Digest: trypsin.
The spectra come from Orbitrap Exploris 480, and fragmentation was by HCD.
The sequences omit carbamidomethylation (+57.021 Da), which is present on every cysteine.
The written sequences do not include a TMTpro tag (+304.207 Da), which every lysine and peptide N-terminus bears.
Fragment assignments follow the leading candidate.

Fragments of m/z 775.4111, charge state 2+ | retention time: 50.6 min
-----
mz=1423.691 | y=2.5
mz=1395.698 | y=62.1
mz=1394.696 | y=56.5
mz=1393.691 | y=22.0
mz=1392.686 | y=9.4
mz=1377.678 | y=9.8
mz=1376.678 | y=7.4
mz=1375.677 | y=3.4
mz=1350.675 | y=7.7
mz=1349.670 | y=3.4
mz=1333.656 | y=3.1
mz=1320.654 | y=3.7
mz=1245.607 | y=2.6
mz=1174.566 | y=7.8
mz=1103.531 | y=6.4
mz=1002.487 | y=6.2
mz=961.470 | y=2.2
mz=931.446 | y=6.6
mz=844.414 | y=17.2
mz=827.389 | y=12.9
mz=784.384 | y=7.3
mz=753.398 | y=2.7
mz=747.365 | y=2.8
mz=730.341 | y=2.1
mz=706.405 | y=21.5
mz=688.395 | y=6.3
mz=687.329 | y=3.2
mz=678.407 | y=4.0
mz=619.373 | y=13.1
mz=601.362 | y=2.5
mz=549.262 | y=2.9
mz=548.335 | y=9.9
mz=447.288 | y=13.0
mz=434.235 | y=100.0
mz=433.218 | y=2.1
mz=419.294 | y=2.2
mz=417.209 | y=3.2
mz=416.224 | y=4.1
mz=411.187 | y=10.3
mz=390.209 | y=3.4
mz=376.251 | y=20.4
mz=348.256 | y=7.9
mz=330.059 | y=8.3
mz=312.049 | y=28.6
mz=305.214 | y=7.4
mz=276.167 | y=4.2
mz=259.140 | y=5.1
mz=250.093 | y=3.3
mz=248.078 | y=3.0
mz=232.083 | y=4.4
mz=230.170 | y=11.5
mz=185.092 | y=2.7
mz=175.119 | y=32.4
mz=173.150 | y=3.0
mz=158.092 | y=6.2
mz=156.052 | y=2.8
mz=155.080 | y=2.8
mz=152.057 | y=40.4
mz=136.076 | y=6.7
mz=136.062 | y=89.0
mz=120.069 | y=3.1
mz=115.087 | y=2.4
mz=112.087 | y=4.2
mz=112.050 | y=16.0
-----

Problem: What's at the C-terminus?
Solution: R = arginine.

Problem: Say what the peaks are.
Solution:
y1 +R 175.119
y2 +T 276.167
y4 +GT 434.235
y5 +D 549.262
y7 +PT 747.365
y8 +P 844.414
y9 +S 931.446
y10 +A 1002.487
y11 +T 1103.531
y12 +A 1174.566
b1 +A 376.251
b2 +A 447.288
b3 +T 548.335
b4 +A 619.373
b5 +S 706.405
y1-NH3 158.092
y2-NH3 259.140
y4-H2O 416.224
y4-NH3 417.209
y7-NH3 730.341
y8-NH3 827.389
b4-H2O 601.362
b5-H2O 688.395
a1 348.256
a2 419.294
a5 678.407
internal SP 185.092
internal PPTD 411.187
Imm-R-NH3 112.087
intact tag 305.214

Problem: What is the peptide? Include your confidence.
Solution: AATASPPTDGTTR - 99%

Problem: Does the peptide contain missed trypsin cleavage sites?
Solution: None were missed.

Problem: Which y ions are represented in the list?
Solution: y1, y2, y4, y5, y7, y8, y9, y10, y11 and y12.

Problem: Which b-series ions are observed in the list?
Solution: b1, b2, b3, b4 and b5.

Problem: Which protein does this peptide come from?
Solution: Microtubule-associated protein 1A (MAP1A, P78559), residues 1260 to 1272.